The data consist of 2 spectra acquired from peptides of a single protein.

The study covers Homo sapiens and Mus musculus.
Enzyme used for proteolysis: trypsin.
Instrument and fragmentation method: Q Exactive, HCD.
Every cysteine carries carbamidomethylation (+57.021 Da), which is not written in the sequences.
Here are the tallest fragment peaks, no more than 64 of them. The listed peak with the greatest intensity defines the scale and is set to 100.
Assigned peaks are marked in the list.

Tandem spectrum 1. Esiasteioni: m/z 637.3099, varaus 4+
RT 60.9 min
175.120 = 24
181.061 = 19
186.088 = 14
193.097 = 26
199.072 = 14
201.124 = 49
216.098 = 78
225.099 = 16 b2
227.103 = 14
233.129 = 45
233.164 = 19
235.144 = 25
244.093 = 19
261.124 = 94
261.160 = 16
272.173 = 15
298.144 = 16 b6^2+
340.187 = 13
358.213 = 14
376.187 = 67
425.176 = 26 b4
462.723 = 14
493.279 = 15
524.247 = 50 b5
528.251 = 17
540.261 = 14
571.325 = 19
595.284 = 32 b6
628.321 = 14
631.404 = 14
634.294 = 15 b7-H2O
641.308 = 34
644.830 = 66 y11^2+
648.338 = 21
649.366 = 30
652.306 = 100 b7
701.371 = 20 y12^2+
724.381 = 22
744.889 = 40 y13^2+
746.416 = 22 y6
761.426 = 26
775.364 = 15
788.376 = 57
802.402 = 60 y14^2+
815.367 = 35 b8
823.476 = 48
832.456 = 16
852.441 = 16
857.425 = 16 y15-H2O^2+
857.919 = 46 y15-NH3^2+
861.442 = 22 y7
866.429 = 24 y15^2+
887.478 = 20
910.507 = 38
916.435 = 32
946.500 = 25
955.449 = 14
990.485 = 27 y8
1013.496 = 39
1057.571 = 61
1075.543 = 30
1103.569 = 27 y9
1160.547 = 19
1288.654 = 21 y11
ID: HSAEVAGYQDSIGQLEN(deam)DLRNTK
Estimated confidence: 0.90
Lower-ranked matches: HSAEVAGYQDSIGQLENDLRN(deam)TK [0.05]
Localization is not certain.

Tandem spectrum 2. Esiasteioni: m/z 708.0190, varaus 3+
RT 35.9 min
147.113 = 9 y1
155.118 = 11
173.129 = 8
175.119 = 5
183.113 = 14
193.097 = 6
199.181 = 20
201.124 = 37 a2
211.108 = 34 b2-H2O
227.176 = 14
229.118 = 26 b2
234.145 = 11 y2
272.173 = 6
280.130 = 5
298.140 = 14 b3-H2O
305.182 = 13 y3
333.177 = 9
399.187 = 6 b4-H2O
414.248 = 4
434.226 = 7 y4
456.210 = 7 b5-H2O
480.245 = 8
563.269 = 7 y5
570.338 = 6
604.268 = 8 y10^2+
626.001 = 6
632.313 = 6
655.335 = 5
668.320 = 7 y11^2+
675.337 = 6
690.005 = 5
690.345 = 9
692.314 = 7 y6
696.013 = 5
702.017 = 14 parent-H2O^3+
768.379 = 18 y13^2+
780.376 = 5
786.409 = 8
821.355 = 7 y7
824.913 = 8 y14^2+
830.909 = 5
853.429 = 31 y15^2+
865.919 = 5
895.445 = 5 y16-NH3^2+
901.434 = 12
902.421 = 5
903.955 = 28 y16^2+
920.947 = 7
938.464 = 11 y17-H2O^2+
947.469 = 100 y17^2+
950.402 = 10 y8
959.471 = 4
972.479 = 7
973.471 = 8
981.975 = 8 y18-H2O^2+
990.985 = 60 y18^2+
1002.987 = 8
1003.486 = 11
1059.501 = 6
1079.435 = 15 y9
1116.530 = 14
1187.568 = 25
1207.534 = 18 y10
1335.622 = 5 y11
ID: (ac)-VSSTGLSLKKEEEEEEASK
Estimated confidence: 0.85

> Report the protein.
Alpha-internexin (INA, Q16352, Homo sapiens).

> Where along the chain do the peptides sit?
HSAEVAGYQDSIGQLENDLRNTK (347-369), VSSTGLSLKKEEEEEEASK (439-457).

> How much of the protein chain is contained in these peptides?
That is 42 of 499 residues, so 8%.